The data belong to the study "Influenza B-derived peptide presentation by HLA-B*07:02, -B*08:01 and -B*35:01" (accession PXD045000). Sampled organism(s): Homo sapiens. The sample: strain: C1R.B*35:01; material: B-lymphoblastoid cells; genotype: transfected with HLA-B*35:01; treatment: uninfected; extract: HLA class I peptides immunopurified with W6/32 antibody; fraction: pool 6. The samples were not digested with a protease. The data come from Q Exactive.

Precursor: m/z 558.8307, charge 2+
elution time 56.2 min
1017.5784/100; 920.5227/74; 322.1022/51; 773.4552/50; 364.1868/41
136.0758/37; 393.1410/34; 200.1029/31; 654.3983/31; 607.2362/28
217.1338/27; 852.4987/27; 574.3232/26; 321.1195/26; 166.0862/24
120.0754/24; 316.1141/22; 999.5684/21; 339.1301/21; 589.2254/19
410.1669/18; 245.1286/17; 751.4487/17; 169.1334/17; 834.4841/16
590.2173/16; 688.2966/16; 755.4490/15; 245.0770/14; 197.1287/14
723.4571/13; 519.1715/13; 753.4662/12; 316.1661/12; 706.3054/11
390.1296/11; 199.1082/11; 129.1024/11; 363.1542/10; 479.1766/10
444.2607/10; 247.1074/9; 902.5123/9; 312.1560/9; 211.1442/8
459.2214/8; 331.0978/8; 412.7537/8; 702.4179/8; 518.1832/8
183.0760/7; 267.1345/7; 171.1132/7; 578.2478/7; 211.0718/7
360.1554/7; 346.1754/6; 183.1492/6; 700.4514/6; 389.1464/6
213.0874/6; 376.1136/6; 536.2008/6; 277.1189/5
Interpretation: VPFAKPLPTF
Match probability: 0.99
Also possible: n/a
Modifications: none | Calculated monoisotopic mass: 1115.6379 Da | Taxon: Homo sapiens | Measured neutral mass: 1115.647 Da | Residues whose order the peaks leave open: P6-L7
Explained peaks:
166.0862,y1+
169.1334,a2+
197.1287,b2+
267.1345,y2+
316.1661,internal PFA
346.1754,y3-H2O+
364.1868,y3+
444.2607,internal PFAK
574.3232,y5+
654.3983,internal PFAKPL
702.4179,y6+
753.4662,b7+
755.4490,y7-H2O+
773.4552,y7+
902.5123,y8-H2O+
920.5227,y8+
999.5684,y9-H2O+
1017.5784,y9+